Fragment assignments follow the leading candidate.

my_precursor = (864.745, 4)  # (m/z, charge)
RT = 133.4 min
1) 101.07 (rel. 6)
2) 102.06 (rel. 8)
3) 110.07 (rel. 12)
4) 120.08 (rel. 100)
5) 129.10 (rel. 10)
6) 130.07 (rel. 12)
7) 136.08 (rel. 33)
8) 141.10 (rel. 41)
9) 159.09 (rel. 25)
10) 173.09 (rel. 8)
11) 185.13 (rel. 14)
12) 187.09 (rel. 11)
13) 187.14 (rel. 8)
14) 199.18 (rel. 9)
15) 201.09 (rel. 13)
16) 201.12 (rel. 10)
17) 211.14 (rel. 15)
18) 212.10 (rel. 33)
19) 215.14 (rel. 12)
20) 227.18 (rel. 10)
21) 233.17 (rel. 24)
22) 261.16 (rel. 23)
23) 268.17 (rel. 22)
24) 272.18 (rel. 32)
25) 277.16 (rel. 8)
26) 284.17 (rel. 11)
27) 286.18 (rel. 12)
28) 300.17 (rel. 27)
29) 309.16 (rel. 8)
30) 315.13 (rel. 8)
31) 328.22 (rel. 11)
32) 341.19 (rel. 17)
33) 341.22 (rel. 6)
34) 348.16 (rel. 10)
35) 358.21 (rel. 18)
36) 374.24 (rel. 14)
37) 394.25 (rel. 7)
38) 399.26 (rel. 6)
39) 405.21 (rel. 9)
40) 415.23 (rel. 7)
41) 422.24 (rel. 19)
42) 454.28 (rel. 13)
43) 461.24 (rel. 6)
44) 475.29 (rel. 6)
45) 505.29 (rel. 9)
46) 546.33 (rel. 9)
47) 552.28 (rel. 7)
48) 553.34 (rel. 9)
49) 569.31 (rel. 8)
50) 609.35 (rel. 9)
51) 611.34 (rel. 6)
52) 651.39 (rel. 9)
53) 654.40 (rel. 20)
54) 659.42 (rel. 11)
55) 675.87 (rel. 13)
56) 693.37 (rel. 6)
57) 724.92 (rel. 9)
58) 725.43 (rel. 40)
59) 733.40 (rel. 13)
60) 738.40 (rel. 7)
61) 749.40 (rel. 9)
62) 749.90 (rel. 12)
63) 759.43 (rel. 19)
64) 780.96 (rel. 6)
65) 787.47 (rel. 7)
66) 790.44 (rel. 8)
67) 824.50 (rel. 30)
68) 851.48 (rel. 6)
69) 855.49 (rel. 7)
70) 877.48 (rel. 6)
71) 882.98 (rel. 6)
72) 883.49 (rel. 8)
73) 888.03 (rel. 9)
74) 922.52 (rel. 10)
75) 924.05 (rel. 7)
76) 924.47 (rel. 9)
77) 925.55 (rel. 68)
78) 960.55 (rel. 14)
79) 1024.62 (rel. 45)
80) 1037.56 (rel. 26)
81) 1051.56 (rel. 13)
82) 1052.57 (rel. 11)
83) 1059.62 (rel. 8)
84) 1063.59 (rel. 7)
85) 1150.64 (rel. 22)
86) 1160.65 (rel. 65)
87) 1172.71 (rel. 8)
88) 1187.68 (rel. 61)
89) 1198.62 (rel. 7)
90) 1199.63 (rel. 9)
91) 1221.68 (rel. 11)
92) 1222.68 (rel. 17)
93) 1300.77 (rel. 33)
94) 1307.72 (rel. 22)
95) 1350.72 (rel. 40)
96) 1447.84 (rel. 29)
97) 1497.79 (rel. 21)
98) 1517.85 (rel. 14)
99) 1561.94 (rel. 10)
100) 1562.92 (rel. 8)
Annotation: 284.17 -> y2 +HK, 341.19 -> y3 +G, 454.28 -> y4 +I, 553.34 -> y5 +V, 654.40 -> y6 +T, 725.43 -> y7 +A, 824.50 -> y8 +V, 925.55 -> y9 +T, 1024.62 -> y10 +V, 1187.68 -> y11 +Y, 1300.77 -> y12 +L, 1447.84 -> y13 +F, 780.96 -> y14++ +L, 888.03 -> y16++ +TL, 300.17 -> b2 +LW, 924.47 -> b7, 1037.56 -> b8 +I, 1150.64 -> b9 +I, 1221.68 -> b10 +A, 611.34 -> b10++, 1350.72 -> b11 +E, 675.87 -> b11++, 1497.79 -> b12 +F, 749.40 -> b12++, 129.10 -> y1-H2O, 882.98 -> b15-H2O++, 272.18 -> a2, 173.09 -> internal AT, 185.13 -> internal AI, 187.14 -> internal TL-CO, 199.18 -> internal II-CO, 201.09 -> internal AE, 201.12 -> internal VT, 215.14 -> internal TL, 227.18 -> internal II, 233.17 -> internal FI-CO, 261.16 -> internal FI, 268.17 -> internal IAT-H2O, 277.16 -> internal LY, 286.18 -> internal IAT, 328.22 -> internal TLL, 348.16 -> internal AEF, 374.24 -> internal LLF, 399.26 -> internal IATL, 461.24 -> internal IAEF, 475.29 -> internal TLLF, 102.06 -> Imm-E, 110.07 -> Imm-H, 120.08 -> Imm-F, 136.08 -> Imm-Y, 159.09 -> Imm-W, 749.90 -> b12++ 13C, 883.49 -> b15-H2O++ 13C, 1222.68 -> b10 13C
What it could be:
- LWSFYRAIIAEFIATLLFLYVTVATVIGHK (confidence 99%)
Chemical formula: C171H259N37O39
Monoisotopic mass: 3454.9421 Da
Matched intensity: 65%
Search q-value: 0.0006
Observed mass: 3454.951 Da

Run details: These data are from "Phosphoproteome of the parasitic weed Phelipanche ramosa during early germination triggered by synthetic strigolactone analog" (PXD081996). Phenol protein extraction with phosphatase inhibitors, SP3 trypsin digestion, TiO2 phosphopeptide enrichment; nanoLC (PepMap Neo C18, 120 min gradient) on Orbitrap Exploris 240, data-dependent HCD, label-free. Conditions of this sample: organism: Phelipanche ramosa; material: seeds. The peptides result from digestion with trypsin. Instrument: Orbitrap Exploris 240; fragmentation: HCD.